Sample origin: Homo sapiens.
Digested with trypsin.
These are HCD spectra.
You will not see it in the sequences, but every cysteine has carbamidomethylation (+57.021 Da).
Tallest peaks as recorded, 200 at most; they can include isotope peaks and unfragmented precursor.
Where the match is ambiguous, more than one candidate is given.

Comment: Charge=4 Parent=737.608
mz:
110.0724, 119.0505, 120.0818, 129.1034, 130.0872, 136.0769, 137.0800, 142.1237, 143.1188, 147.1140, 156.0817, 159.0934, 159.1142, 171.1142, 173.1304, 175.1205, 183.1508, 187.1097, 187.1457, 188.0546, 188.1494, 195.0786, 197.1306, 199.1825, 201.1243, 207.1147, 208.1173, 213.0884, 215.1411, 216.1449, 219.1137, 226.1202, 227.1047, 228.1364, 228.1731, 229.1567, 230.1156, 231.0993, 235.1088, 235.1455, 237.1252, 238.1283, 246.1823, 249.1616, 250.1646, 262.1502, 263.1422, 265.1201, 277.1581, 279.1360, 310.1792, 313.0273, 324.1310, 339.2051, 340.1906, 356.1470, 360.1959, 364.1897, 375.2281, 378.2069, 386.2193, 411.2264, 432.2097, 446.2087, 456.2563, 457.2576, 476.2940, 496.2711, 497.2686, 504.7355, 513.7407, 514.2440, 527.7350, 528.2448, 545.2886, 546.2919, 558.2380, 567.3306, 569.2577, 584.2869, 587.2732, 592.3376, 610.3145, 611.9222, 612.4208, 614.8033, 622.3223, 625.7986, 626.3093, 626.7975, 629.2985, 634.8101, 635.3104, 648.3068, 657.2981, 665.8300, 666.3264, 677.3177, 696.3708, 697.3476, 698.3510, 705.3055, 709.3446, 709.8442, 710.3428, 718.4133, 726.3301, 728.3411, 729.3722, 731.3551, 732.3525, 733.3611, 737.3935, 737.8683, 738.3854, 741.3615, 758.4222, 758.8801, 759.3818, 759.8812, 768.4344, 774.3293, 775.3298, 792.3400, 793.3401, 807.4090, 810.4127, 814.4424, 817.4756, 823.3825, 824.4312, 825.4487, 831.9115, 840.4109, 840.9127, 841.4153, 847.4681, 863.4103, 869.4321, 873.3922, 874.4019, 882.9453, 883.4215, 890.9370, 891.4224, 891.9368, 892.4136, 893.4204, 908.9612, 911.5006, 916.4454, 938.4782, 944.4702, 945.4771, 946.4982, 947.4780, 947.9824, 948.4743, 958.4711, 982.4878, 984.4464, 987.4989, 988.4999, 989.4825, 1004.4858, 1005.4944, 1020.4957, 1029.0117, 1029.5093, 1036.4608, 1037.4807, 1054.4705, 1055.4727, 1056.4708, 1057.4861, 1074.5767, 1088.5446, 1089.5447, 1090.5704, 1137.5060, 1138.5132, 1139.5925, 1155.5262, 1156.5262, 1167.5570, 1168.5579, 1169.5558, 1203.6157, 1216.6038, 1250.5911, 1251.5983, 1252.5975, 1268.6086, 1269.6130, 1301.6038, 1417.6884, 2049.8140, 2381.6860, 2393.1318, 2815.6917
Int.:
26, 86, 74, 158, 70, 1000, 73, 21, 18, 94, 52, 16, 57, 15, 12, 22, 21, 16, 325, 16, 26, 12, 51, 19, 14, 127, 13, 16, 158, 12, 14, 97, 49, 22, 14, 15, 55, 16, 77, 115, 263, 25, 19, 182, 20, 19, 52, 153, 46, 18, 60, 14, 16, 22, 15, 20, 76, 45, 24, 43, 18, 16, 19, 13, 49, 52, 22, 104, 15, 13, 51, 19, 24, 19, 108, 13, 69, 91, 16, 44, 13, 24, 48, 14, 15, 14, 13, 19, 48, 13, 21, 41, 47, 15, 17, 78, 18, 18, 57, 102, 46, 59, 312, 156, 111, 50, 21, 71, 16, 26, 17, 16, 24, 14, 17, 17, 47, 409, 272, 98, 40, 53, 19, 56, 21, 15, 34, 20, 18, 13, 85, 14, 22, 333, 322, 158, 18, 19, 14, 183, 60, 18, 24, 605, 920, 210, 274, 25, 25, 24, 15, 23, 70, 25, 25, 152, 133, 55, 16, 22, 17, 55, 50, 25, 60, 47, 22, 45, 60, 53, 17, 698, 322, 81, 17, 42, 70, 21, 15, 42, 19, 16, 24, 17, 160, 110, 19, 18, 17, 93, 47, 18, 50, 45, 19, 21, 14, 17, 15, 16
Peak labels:
  147.1140 y_1 +K
  310.1792 y_2 +Y
  411.2264 y_3 +T
  567.3306 y_4 +R
  696.3708 y_5 +E
  824.4312 y_6 +Q
  987.4989 y_7 +Y
  1088.5446 y_8 +T
  1216.6038 y_9 +Q
  665.8300 y_10²⁺ +N
  1417.6884 y_11 +S
  709.3446 y_11²⁺
  758.8801 y_12²⁺ +V
  840.4109 y_13²⁺ +Y
  890.9370 y_14²⁺ +T
  947.4780 y_15²⁺ +I
  1029.0117 y_16²⁺ +Y
  235.1088 b_2 +YA
  558.2380 b_5 +ADH
  705.3055 b_6 +F
  792.3400 b_7 +S
  446.2087 b_8²⁺ +V
  1054.4705 b_9 +Y
  527.7350 b_9²⁺
  1167.5570 b_10 +I
  584.2869 b_10²⁺
  1268.6086 b_11 +T
  634.8101 b_11²⁺
  129.1034 y_1-H2O
  130.0872 y_1-NH3
  807.4090 y_6-NH3
  938.4782 y_15-H2O²⁺
  1020.4957 y_16-NH3²⁺
  774.3293 b_7-H2O
  873.3922 b_8-H2O
  1036.4608 b_9-H2O
  1250.5911 b_11-H2O
  625.7986 b_11-H2O²⁺
  207.1147 a_2
  159.1142 int SV-CO
  187.1097 int SV
  187.1457 int IT-CO
  197.1306 int IT-H2O
  215.1411 int IT
  230.1156 int QT
  235.1455 int VY-CO
  237.1252 int TY-CO
  249.1616 int YI-CO
  263.1422 int VY
  265.1201 int TY
  277.1581 int YI
  324.1310 int ADH
  360.1959 int YIT-H2O
  364.1897 int TYV
  378.2069 int YIT
  110.0724 imm H
  120.0818 imm F
  136.0769 imm Y
  137.0800 imm Y 13C
  188.1494 int IT-CO 13C
  208.1173 a_2 13C
  216.1449 int IT 13C
  238.1283 int TY-CO 13C
  250.1646 int YI-CO 13C
  635.3104 b_11²⁺ 13C
  666.3264 y_10²⁺ 13C
  709.8442 y_11²⁺ 13C
  710.3428 y_11²⁺ 13C2
  759.3818 y_12²⁺ 13C
  759.8812 y_12²⁺ 13C2
  775.3298 b_7-H2O 13C
  793.3401 b_7 13C
  840.9127 y_13²⁺ 13C
  841.4153 y_13²⁺ 13C2
  874.4019 b_8-H2O 13C
  947.9824 y_15²⁺ 13C
  988.4999 y_7 13C
  1029.5093 y_16²⁺ 13C
  1055.4727 b_9 13C
  1056.4708 b_9 13C2
  1089.5447 y_8 13C
  1168.5579 b_10 13C
  1169.5558 b_10 13C2
  1251.5983 b_11-H2O 13C
  1252.5975 b_11-H2O 13C2
  1269.6130 b_11 13C
Proposed sequence: YAADHFSVYITYVSNQTYQERTYK (0.99)
Modified residues: none
Elemental formula: C135H191N33O42
Calculated mass: 2946.3824 Da
Backbone bonds with an ion: 20 of 23
Source protein: Ephexin-1 (NGEF, Q8N5V2)
Residues: 355-378
Taxon: Homo sapiens
Measured neutral mass: 2946.403 Da
Residues the ladder does not order: Y1-A2, A3-H5